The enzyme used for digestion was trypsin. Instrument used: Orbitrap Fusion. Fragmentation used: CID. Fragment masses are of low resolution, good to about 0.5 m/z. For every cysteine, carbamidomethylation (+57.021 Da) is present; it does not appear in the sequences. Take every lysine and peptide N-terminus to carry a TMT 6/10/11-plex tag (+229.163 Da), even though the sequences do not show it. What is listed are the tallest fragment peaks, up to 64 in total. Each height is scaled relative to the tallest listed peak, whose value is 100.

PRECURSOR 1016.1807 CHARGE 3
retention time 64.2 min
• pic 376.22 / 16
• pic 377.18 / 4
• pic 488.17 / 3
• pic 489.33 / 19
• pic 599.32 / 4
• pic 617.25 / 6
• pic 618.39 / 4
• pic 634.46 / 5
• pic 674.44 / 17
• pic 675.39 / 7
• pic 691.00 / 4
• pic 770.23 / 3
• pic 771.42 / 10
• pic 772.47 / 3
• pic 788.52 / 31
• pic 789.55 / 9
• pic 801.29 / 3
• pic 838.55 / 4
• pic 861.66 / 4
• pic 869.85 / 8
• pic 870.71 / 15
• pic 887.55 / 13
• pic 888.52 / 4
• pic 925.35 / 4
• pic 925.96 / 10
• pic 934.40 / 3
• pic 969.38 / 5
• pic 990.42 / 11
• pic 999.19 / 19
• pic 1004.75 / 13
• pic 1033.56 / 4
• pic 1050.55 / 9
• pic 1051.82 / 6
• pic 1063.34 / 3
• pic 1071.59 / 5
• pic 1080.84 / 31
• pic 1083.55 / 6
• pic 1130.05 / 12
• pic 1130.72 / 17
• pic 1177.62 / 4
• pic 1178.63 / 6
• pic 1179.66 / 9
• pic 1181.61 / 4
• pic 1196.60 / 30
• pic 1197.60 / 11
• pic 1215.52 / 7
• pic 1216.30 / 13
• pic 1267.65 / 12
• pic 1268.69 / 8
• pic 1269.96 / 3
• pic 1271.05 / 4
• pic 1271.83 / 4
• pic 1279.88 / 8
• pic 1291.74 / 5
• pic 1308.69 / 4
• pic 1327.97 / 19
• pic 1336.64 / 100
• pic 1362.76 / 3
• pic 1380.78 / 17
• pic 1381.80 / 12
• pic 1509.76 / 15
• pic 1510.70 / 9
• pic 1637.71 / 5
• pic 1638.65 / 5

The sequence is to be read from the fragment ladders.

At charge 3+, a precursor m/z of 1016.1807 gives a neutral mass of 3045.520 Da.

y series, read from the C-terminus, starting from water plus a proton (19.018):
y1 376.22: +357.20 = K(+229.16)
y2 489.33: +113.11 = L/I
y4 674.44: +185.11 = a gap consistent with A + N, or G + Q
y5 788.52: +114.08 = N
y6 887.55: +99.03 = V
y7 1050.55: +163.00 = Y
y8 1179.66: +129.11 = E
y9 1308.69: +129.03 = E
From the last y ion to the intact peptide (MH+): 1737.84 = an unresolved gap

We read the b series from the N-terminus, starting from a proton (1.007):
b(n) 675.39: +674.38 = an unresolved gap
b(n) 838.55: +163.16 = Y
b(n) 969.38: +130.83 = M
b(n) 1083.55: +114.17 = N
b(n) 1196.60: +113.05 = L/I
b(n) 1267.65: +71.05 = A
b(n) 1380.78: +113.13 = L/I
b(n) 1509.76: +128.98 = E
b(n) 1637.71: +127.95 = Q

The complement of y 1308.69 lies 101.13 from b 1637.71: T

What the steps support is <674.38>YMNLALEQTEEYVN<185.11>LK; they leave the rest open. Read L as L or I.

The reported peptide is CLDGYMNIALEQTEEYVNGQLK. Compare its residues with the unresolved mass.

- [+229.1629]-C[+57.0215]LDG: calculated 674.326, observed 674.38
- GQ: calculated 185.080, observed 185.11
Peptide mass: 3045.519 Da (calculated).

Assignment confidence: very strong
Interpreted peaks:
376.22,y1
489.33,y2
674.44,y4
788.52,y5
887.55,y6
1050.55,y7
1179.66,y8
1308.69,y9
925.96,y14^2
675.39,b4
838.55,b5
969.38,b6
1083.55,b7
1196.60,b8
1267.65,b9
1380.78,b10
1509.76,b11
1637.71,b12
869.85,b13^2
934.40,b14^2
999.19,b15^2
1080.84,b16^2
1130.05,b17^2
771.42,y5-NH3
1033.56,y7-NH3
1291.74,y9-NH3
1177.62,y18-H2O^2
1362.76,b10-H2O
1071.59,b16-H2O^2
990.42,b15-H2O^2 or b15-NH3^2
377.18,y1 M+1
772.47,y5-NH3 M+1
789.55,y5 M+1
888.52,y6 M+1
1197.60,b8 M+1
1268.69,b9 M+1
1381.80,b10 M+1
1510.70,b11 M+1
1638.65,b12 M+1